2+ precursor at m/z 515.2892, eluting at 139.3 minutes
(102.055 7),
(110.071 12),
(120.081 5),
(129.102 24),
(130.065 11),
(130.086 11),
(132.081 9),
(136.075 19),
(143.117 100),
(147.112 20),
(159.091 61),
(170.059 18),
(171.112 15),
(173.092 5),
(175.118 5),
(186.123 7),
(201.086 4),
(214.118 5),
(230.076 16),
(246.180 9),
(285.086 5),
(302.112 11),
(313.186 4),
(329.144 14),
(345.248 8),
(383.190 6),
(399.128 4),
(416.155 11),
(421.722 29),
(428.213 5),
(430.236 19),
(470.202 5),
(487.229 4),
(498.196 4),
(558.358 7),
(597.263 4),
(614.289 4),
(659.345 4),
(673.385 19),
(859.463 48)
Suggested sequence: GIWDNVVVK
Match confidence: confident, 99%
PTMs: none
Elemental formula: C48H76N12O13
Mass error: -1.6 ppm
Matched intensity: 77%
Backbone bonds with an ion: 6 of 8
Organism: Brugia malayi
Observed mass: 1028.564 Da
Peaks accounted for:
(102.055 7) "none",
(110.071 12) "none",
(120.081 5) "none",
(129.102 24) "y1-H2O",
(130.065 11) "none",
(130.086 11) "y1-NH3",
(132.081 9) "none",
(136.075 19) "none",
(143.117 100) "a2",
(147.112 20) "y1",
(159.091 61) "Imm-W",
(170.059 18) "none",
(171.112 15) "b2",
(173.092 5) "none",
(175.118 5) "none",
(186.123 7) "int NV-CO",
(201.086 4) "none",
(214.118 5) "int NV",
(230.076 16) "int DN",
(246.180 9) "y2",
(285.086 5) "none",
(302.112 11) "int WD",
(313.186 4) "int NVV",
(329.144 14) "int DNV",
(345.248 8) "y3",
(383.190 6) "none",
(399.128 4) "none",
(416.155 11) "int WDN",
(421.722 29) "y7-NH3++",
(428.213 5) "int DNVV",
(430.236 19) "y7++",
(470.202 5) "none",
(487.229 4) "none",
(498.196 4) "none",
(558.358 7) "y5",
(597.263 4) "none",
(614.289 4) "none",
(659.345 4) "none",
(673.385 19) "y6",
(859.463 48) "y7"

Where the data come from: Organism: Brugia malayi. Protease for the digest: trypsin. Run on Q Exactive.